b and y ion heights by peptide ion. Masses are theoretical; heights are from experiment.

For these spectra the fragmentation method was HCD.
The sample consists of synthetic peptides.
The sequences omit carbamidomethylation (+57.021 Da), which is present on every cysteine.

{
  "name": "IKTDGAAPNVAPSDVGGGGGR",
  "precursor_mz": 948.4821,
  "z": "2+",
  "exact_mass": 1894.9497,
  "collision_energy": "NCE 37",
  "peakList": [[1239.61, 100, "y(14)"], [559.29, 55, "y(7)"], [858.41, 51, "y(10)"], [929.44, 34, "y(11)"], [1310.64, 21, "y(15)"], [1438.70, 13, "y(17)"], [657.36, 10, "b(7)"], [1028.51, 10, "y(12)"], [242.19, 9, "b(2)"], [460.23, 9, "y(6)"], [1142.55, 8, "y(13)"], [1654.78, 6, "y(19)"], [1381.68, 5, "y(16)"], [1553.73, 5, "y(18)"], [343.23, 4, "b(3)"], [586.32, 4, "b(6)"], [346.18, 3, "y(4)"], [403.20, 3, "y(5)"], [458.26, 3, "b(4)"], [674.32, 3, "y(8)"], [761.35, 3, "y(9)"], [175.12, 2, "y(1)"], [568.31, 2, "b(12)^2"], [967.52, 2, "b(10)"], [1038.56, 2, "b(11)"], [232.14, 1, "y(2)"], [289.16, 1, "y(3)"], [620.31, 1, "y(14)^2"], [868.45, 1, "b(9)"], [891.94, 1, "y(20)^2"]]
}

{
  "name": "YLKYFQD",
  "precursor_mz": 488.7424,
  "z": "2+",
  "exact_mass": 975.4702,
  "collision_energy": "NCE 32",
  "peakList": [[700.33, 100, "y(5)"], [134.04, 46, "y(1)"], [568.31, 39, "b(4)"], [405.25, 36, "b(3)"], [813.41, 34, "y(6)"], [262.10, 30, "y(2)"], [715.38, 23, "b(5)"], [277.15, 22, "b(2)"], [409.17, 19, "y(3)"], [572.24, 8, "y(4)"], [422.22, 5, "b(6)^2"], [843.44, 3, "b(6)"]]
}

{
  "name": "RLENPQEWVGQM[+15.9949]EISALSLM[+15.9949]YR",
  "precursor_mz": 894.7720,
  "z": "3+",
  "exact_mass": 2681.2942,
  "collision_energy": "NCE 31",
  "peakList": [[867.43, 100, "b(7)"], [956.49, 94, "y(8)"], [1152.58, 81, "b(9)"], [513.28, 61, "b(4)"], [1053.51, 56, "b(8)"], [685.33, 46, "y(5)"], [869.45, 37, "y(7)"], [1337.66, 33, "b(11)"], [738.39, 32, "b(6)"], [175.12, 28, "y(1)"], [399.24, 27, "b(3)"], [798.42, 26, "y(6)"], [1069.57, 26, "y(9)"], [527.26, 23, "b(8)^2"], [1209.60, 21, "b(10)"], [598.30, 20, "y(4)"], [742.85, 17, "b(12)^2"], [1198.61, 16, "y(10)"], [576.79, 15, "b(9)^2"], [1530.73, 14, "y(13)"], [434.22, 13, "b(7)^2"], [485.22, 9, "y(3)"], [338.18, 8, "y(2)"]]
}

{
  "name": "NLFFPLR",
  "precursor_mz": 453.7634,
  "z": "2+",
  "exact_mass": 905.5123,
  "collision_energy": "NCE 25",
  "peakList": [[679.39, 100, "y(5)"], [532.32, 39, "y(4)"], [228.13, 22, "b(2)"], [385.26, 18, "y(3)"], [375.20, 14, "b(3)"], [175.12, 3, "y(1)"], [266.67, 1, "y(4)^2"], [792.48, 1, "y(6)"]]
}

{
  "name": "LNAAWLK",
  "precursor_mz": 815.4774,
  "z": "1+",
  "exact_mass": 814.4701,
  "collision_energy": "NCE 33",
  "peakList": [[299.17, 100, "b(3)"], [370.21, 89, "b(4)"], [446.28, 89, "y(3)"], [556.29, 74, "b(5)"], [228.13, 38, "b(2)"], [260.20, 31, "y(2)"], [517.31, 29, "y(4)"], [669.37, 27, "b(6)"], [147.11, 23, "y(1)"], [588.35, 23, "y(5)"], [702.39, 13, "y(6)"]]
}

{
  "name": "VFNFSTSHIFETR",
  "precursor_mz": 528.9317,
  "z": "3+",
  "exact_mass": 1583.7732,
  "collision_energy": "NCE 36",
  "peakList": [[552.28, 100, "y(4)"], [276.17, 97, "y(2)"], [665.36, 88, "y(5)"], [1077.53, 73, "y(9)"], [889.45, 61, "y(7)"], [802.42, 57, "y(6)"], [990.50, 49, "y(8)"], [401.71, 33, "y(6)^2"], [539.27, 33, "y(9)^2"], [247.14, 29, "b(2)"], [612.80, 25, "y(10)^2"], [175.12, 22, "y(1)"], [445.23, 20, "y(7)^2"], [405.21, 17, "y(3)"], [495.75, 16, "y(8)^2"], [669.83, 16, "y(11)^2"], [1224.60, 13, "y(10)"], [361.19, 7, "b(3)"], [743.36, 4, "y(12)^2"], [508.26, 3, "b(4)"], [517.26, 3, "b(9)^2"], [655.31, 2, "b(11)^2"], [1033.51, 1, "b(9)"]]
}